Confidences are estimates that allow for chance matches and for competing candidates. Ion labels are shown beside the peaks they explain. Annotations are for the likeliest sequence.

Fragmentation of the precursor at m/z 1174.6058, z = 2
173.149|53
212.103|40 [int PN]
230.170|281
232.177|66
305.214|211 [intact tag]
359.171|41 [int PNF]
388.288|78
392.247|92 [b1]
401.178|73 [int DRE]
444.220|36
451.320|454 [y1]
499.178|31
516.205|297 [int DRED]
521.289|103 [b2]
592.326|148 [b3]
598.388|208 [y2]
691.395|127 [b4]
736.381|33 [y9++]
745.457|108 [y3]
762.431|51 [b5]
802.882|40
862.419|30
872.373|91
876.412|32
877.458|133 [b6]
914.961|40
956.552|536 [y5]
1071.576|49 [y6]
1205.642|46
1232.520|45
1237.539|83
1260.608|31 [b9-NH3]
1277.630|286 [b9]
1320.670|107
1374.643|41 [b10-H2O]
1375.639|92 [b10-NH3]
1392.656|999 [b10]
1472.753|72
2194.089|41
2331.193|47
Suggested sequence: [TMTpro]-SEAVADREDDPNFFK[TMTpro] [near certain, 99%]
PTMs: a TMTpro tag on the N-terminus and a TMTpro tag on K15
Chemical formula: C91[13C]14H160N22[15N]4O34
Theoretical neutral mass: 2347.1941 Da
Intensity explained: 77%
Bond coverage: 11 of 14
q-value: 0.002
Source protein: Glutamate dehydrogenase 1, mitochondrial (GLUD1, P00367)
Organism: Homo sapiens
Neutral mass: 2347.197 Da

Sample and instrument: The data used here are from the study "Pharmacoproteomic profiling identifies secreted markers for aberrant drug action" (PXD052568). Biological source: Homo sapiens. Protein digestion was performed with trypsin.